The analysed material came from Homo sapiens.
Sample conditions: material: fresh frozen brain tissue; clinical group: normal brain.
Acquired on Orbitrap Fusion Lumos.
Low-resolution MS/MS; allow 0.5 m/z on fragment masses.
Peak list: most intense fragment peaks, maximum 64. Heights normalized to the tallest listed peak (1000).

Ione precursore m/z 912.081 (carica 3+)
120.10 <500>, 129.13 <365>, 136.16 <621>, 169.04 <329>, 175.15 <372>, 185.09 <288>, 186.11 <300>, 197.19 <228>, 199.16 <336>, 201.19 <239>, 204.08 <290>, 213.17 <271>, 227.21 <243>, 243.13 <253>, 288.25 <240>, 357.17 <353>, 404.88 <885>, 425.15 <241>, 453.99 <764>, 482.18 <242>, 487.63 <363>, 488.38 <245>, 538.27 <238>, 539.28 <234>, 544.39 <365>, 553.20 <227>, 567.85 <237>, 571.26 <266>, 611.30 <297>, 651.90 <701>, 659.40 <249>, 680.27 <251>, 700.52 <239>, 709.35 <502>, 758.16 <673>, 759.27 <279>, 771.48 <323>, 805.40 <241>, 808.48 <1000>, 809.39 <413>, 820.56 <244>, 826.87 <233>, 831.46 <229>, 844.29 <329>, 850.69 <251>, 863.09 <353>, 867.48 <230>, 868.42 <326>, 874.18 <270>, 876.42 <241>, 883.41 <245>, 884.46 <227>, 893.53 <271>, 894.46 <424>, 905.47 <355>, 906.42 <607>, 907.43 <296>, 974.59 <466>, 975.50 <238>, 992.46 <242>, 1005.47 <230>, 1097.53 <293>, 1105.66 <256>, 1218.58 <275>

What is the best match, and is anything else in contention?
HGGEDYVFSLLTGYC(+57.02)EPPTGVS(+79.97)LR
Reliability: highly likely
Competing matches: HGGEDYVFSLLTGYC(+57.02)EPPT(+79.97)GVSLR (less likely)

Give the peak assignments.
120.10 is immonium F | 136.16 is immonium Y | 175.15 is y1 | 288.25 is y2 | 357.17 is y3-H3PO4 or y6^2+ | 553.20 is b10^2+ | 611.30 is y5 | 659.40 is y12-H3PO4^2+ or b6 | 808.48 is y8-H3PO4 | 809.39 is y7 | 850.69 is b15^2+ | 905.47 is b8 | 906.42 is y8 | 907.43 is y8 13C | 992.46 is b9 | 1097.53 is y10-H3PO4 | 1218.58 is b11

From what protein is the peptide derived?
Cytochrome c1, heme protein, mitochondrial (CYC1, P08574), residues 205 to 228.